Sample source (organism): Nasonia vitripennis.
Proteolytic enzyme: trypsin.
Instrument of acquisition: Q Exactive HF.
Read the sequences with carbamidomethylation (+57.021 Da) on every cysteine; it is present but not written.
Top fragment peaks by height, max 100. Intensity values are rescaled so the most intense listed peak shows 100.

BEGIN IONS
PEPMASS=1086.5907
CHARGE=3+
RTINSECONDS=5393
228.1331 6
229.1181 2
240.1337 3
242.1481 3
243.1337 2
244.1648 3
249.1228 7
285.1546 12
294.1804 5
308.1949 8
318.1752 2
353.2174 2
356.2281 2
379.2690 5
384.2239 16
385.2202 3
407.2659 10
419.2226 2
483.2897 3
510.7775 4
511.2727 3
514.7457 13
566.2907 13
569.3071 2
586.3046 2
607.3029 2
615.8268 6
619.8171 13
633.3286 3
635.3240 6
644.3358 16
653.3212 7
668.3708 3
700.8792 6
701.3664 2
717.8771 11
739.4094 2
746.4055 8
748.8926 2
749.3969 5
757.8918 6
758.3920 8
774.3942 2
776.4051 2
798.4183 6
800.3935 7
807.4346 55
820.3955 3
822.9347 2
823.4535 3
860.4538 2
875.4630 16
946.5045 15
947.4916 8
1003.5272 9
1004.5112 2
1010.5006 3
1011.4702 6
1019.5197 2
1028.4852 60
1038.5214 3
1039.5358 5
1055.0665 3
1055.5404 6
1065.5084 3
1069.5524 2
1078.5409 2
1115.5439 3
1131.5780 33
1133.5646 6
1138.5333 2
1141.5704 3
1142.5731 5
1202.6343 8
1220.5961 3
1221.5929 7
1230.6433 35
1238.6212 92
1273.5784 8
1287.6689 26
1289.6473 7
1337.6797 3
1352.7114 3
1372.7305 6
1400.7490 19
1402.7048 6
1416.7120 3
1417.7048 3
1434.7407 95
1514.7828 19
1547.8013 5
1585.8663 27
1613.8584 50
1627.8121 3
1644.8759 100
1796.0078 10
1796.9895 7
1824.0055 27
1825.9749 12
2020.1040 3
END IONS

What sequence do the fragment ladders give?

With a charge of 3+, the precursor at m/z 1086.5907 amounts to 3256.750 Da as a neutral molecule.

From the C-terminus, the y series, with water plus one proton (19.018) as its origin:
y ion 318.1752: +299.1574 = a gap (could be L/I + W, in either order)
y ion 419.2226: +101.0474 = T
y ion 566.2907: +147.0681 = F
y ion 653.3212: +87.0305 = S
y ion 800.3935: +147.0723 = F
y ion 1028.4852: +228.0917 = a gap (could be D + L/I, or E + V, or M + P, or N + N, in either order)
y ion 1141.5704: +113.0852 = L/I
y ion 1238.6212: +97.0508 = P
y ion 1337.6797: +99.0585 = V
y ion 1434.7407: +97.0610 = P
y ion 1644.8759: +210.1352 = a gap (could be L/I + P, in either order)
Intact peptide (MH+) less the final y ion: 1612.88 = unidentified residues

The b-ion series, read from the N-terminus, with a start of 1.007 (one proton):
b2 249.1228: +248.1155 = a gap (could be F + T, in either order)
b ion 633.3286: +384.2058 = unidentified residues
b ion 746.4055: +113.0769 = L/I
b ion 875.4630: +129.0575 = E
b ion 946.5045: +71.0415 = A
b ion 1003.5272: +57.0227 = G
b ion 1131.5780: +128.0508 = Q
b ion 1230.6433: +99.0653 = V
b ion 1287.6689: +57.0256 = G
b ion 1400.7490: +113.0801 = L/I
b ion 1514.7828: +114.0338 = N
b ion 1613.8584: +99.0756 = V
b ion 1824.0055: +210.1471 = a gap (could be L/I + P, in either order)

Result: <gap 248.1155><gap 384.2058>LEAGQVGLNV<gap 210.1471>PVPL<gap 228.0917>FSFT<gap 299.1574>, incomplete where a mass is shown. Leu and Ile weigh the same, so both are written L.

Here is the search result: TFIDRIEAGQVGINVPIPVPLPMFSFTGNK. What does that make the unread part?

248.1155: TF, 248.116 by calculation
384.2058: IDR, 384.212 by calculation
210.1471: PI, 210.137 by calculation
228.0917: PM, 228.093 by calculation
299.1574: GNK, 299.159 by calculation
The peptide's calculated mass is 3256.732 Da.

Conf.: 0.90
Peak identities: 228.13 (int. QV), 229.12 (int. ID), 243.13 (int. IE), 249.12 (b2), 285.15 (int. GQV), 294.18 (int. PVP), 308.19 (int. PIP), 318.18 (y3), 384.22 (int. VGIN), 385.22 (int. IDR), 407.27 (int. VPIP), 419.22 (y4), 514.75 (y9++), 566.29 (y5), 586.30 (int. PLPMF), 607.30 (b11-NH3++), 615.83 (b11++), 619.82 (y11++), 633.33 (b5), 635.32 (y6-H2O), 644.34 (b12++), 653.32 (y6), 700.88 (b13++), 717.88 (y13++), 746.41 (b6), 748.89 (b14-H2O++), 749.40 (b14-NH3++), 757.89 (b14++), 758.39 (b14++ 13C), 798.42 (b15-H2O++), 800.39 (y7), 807.43 (b15++), 822.93 (y15++), 875.46 (b7), 946.50 (b8), 1003.53 (b9), 1011.47 (y9-NH3), 1028.49 (y9), 1055.07 (y20-H2O++), 1131.58 (b10), 1141.57 (y10), 1220.60 (y11-H2O), 1221.59 (y11-NH3), 1230.64 (b11), 1238.62 (y11), 1287.67 (b12), 1337.68 (y12), 1400.75 (b13), 1416.71 (y13-H2O), 1417.70 (y13-NH3), 1434.74 (y13), 1514.78 (b14), 1547.80 (y14), 1585.87 (a15), 1613.86 (b15), 1644.88 (y15), 1796.01 (a17), 1824.01 (b17), 2020.10 (b19)